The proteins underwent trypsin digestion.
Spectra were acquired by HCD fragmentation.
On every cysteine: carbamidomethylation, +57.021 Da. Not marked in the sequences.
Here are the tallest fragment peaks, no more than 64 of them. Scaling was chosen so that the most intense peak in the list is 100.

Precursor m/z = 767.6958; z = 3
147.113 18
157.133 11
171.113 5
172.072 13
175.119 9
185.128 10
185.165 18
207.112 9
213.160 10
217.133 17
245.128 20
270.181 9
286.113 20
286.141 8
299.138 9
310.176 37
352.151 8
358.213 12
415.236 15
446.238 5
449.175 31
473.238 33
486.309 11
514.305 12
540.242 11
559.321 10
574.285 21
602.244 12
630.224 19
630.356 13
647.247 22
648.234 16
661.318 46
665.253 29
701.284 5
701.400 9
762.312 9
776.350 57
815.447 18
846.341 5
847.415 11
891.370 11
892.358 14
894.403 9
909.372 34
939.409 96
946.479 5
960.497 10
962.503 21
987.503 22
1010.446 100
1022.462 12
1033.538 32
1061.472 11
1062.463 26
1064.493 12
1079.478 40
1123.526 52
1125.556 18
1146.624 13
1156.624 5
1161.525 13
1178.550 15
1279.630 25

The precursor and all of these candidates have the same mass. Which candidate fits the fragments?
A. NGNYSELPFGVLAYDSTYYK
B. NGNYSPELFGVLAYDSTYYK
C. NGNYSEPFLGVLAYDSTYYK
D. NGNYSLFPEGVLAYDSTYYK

The answer is NGNYSEPFLGVLAYDSTYYK, option C.

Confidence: secure
Assignments:
1010.446: y8
939.409: y7
776.350: y6
1123.526: y9
661.318: y5
1079.478: b10
310.176: y2
909.372: b8
473.238: y3
449.175: b4
665.253: b6
1062.463: b10-NH3
1279.630: y11
647.247: b6-H2O
574.285: y4
245.128: PF internal
286.113: b3
147.113: y1
217.133: PF-CO internal
648.234: b6-NH3
1178.550: b11
415.236: PFLG internal
892.358: b8-NH3
1161.525: b11-NH3
172.072: b2
514.305: PFLGV internal
358.213: PFL internal
1022.462: b9
157.133: LA-CO internal
891.370: b8-H2O
1061.472: b10-H2O
185.128: LA internal
270.181: LGV internal
762.312: b7
352.151: STY internal
171.113: LG internal
Another precursor seems to contribute: VISEIASQTNLLAFNAAIEAAR (3+), giving y1 175.119, b2 213.160, y4 446.238, y5 559.321, y6 630.356, y9 962.503, y10 1033.538, y11 1146.624, b11 1156.624